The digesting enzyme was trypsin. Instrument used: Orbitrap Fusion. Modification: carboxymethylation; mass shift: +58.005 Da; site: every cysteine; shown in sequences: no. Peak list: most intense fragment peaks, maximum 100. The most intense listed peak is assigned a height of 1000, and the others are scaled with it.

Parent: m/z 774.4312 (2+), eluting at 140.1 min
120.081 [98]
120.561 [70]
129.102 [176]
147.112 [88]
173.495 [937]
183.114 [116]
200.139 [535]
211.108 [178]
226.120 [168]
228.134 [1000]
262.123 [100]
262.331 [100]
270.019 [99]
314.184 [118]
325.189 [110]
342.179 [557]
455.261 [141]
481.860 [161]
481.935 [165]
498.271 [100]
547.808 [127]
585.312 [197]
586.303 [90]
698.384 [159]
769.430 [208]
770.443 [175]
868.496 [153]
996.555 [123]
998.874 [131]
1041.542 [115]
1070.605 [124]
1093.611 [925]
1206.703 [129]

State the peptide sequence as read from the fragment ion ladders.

Precursor at m/z 774.4312 and 2+, hence neutral mass 1546.848 Da.

y ions: C-terminus first, starting mass water plus a proton (19.018):
y1 147.112: +128.094 = K
y(n) 498.271: +351.159 = residues left unassigned
y(n) 585.312: +87.041 = S
y(n) 698.384: +113.072 = L/I
y(n) 769.430: +71.046 = A
y(n) 868.496: +99.066 = V
y(n) 996.555: +128.059 = Q
y(n) 1093.611: +97.056 = P
y(n) 1206.703: +113.092 = L/I
From the end of the y ladder to the whole peptide (MH+): 341.15 = residues left unassigned

b series, reading in from the N-terminus, initial value a proton (1.007):
b2 228.134: +227.127 = a gap (could be A + R, or L/I + N, or Q + V, in either order)
b3 342.179: +114.045 = N
b4 455.261: +113.082 = L/I

Combined: [227.127]NLPQVALS[351.159]K. These steps give only the mass of each gap. L = Leu or Ile.

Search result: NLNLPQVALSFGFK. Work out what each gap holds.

227.127 = NL (calculated 227.127)
351.159 = FGF (calculated 351.158)
Calculated mass 1546.851 Da; observed 1546.848 Da.

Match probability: 99%
Ions assigned: 120.081 -> immonium F; 129.102 -> y1-H2O+; 147.112 -> y1+; 200.139 -> a2+; 211.108 -> b2-NH3+; 226.120 -> int PQ; 228.134 -> b2+; 314.184 -> a3+; 325.189 -> int NLP; 342.179 -> b3+; 455.261 -> b4+; 498.271 -> y4+; 585.312 -> y5+; 698.384 -> y6+; 769.430 -> y7+; 868.496 -> y8+; 996.555 -> y9+; 1093.611 -> y10+; 1206.703 -> y11+